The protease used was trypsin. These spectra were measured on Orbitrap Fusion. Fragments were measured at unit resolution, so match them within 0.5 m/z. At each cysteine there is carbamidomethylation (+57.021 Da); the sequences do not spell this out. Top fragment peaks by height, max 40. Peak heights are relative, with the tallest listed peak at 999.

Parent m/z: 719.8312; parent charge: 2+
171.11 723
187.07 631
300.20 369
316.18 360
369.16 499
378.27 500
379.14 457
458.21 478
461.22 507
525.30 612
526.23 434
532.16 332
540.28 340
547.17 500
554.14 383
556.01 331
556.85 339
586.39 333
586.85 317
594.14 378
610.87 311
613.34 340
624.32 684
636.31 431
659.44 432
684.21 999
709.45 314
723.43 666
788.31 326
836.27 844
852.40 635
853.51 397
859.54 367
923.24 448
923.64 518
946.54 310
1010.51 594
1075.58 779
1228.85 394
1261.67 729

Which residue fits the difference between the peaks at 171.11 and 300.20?
The gap amounts to 129.09; the matching residue is glutamate (E) at residue mass 129.04.

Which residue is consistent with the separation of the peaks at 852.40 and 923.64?
They sit 71.24 apart, and that matches alanine (A) (residue mass 71.04).

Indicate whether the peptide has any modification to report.
Yes, record oxidation on M10.

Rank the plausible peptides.
IGEESAEVVM[Oxidation]ACK
Probability: 99%

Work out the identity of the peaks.
b2 at 171.11, b3 at 300.20, y3 at 378.27, y4 at 525.30, y5 at 624.32, y6 at 723.43, y7 at 852.40, y7 isotope at 853.51, y8 at 923.64, y9 at 1010.51